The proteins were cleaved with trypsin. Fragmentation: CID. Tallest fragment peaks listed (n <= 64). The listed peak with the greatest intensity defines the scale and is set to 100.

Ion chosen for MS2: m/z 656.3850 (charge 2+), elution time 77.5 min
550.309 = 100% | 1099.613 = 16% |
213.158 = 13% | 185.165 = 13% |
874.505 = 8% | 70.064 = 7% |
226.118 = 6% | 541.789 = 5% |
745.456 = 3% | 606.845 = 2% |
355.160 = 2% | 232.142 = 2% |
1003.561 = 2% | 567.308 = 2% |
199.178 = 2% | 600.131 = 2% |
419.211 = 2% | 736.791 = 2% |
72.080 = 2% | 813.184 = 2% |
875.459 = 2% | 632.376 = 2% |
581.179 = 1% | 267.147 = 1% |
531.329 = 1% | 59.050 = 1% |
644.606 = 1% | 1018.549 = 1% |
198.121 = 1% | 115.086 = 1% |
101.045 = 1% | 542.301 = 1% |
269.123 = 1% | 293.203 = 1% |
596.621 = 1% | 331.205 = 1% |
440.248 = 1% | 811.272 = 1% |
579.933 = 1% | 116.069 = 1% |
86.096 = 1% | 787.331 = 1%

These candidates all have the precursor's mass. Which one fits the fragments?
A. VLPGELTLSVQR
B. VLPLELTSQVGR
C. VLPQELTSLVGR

C. b and y ions that find a matching peak: 4 for A, 6 for B and 11 for C.

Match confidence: near certain, 99%
Interpreted peaks:
y10++: 550.309
y10: 1099.613
b2: 213.158
a2: 185.165
y8: 874.505
immonium P: 70.064
PQ internal: 226.118
y10-NH3++: 541.789
y7: 745.456
y11++: 606.845
PQE internal: 355.160
y2: 232.142
b5: 567.308
immonium V: 72.080
y6: 632.376
y5: 531.329
y3: 331.205
immonium L/I: 86.096